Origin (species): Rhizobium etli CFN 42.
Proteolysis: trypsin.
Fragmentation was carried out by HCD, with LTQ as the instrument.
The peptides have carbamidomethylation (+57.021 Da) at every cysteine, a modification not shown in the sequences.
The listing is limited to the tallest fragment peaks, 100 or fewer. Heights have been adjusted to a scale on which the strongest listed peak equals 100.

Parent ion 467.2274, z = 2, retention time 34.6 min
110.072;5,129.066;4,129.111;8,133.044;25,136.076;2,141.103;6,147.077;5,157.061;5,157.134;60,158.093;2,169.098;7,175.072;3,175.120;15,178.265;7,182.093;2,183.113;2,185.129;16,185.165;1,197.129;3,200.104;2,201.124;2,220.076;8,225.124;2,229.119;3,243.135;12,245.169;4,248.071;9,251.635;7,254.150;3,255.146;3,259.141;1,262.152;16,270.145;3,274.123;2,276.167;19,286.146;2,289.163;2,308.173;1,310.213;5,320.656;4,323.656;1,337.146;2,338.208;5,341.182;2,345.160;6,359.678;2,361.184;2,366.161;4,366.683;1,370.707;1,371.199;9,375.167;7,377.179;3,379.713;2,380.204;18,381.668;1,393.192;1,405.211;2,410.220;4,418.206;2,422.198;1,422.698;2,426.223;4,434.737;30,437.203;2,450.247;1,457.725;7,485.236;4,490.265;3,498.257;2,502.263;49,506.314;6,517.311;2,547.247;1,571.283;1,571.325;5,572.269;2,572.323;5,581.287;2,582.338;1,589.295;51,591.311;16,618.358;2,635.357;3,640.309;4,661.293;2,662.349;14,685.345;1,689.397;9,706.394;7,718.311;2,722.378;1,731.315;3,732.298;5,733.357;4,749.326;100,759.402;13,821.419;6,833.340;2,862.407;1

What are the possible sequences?
ALCSPETR
Confidence: confident, 99%

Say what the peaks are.
m/z 175.120: y1
m/z 276.167: y2
m/z 405.211: y3
m/z 502.263: y4
m/z 251.635: y4(2+)
m/z 589.295: y5
m/z 749.326: y6
m/z 375.167: y6(2+)
m/z 862.407: y7
m/z 185.129: b2
m/z 345.160: b3
m/z 158.093: y1-NH3
m/z 259.141: y2-NH3
m/z 485.236: y4-NH3
m/z 571.283: y5-H2O
m/z 572.269: y5-NH3
m/z 286.146: y5-H2O(2+)
m/z 731.315: y6-H2O
m/z 732.298: y6-NH3
m/z 366.161: y6-H2O(2+)
m/z 157.134: a2
m/z 220.076: int CS-CO
m/z 248.071: int CS
m/z 274.123: int LC
m/z 133.044: C(cam) immonium